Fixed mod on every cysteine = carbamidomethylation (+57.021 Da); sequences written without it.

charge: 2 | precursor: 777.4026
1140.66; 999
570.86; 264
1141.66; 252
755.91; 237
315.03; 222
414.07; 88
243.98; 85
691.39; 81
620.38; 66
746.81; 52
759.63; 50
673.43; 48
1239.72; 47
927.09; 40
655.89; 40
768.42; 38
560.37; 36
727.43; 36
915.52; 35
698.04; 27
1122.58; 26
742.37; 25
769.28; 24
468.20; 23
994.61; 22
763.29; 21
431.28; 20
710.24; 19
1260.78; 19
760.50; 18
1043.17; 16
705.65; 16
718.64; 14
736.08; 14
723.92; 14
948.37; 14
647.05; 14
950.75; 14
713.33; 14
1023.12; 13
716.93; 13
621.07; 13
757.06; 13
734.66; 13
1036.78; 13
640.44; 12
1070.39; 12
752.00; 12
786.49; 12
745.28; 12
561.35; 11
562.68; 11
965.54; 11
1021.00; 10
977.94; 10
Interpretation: [+43.0058]-EAAVPQEIIEHFK (prob. 0.90)
Modified residues: carbamylation on the N-terminus | Molecular formula: C70H108N18O22 | Monoisotopic mass: 1552.7886 Da | Cleavages seen: 8 of 12 | Order not fixed by the main ion series: P5-Q6, E7-I8, H11-K13
Labelled peaks: 1140.66 is y9, 570.86 is y9^2, 1141.66 is y9 isotope, 315.03 is b3, 414.07 is b4, 243.98 is b2, 691.39 is y12^2, 620.38 is y10^2, 673.43 is y5, 1239.72 is y10, 655.89 is y11^2, 560.37 is y4, 915.52 is y7, 1122.58 is y9-H2O, 994.61 is b9, 431.28 is y3, 561.35 is y4 isotope

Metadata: Organism of origin: Bacillus subtilis subsp. subtilis str. 168. The protein sample was treated with trypsin for digestion. Dissociation method: CID. Fragment masses are of low resolution, good to about 0.5 m/z.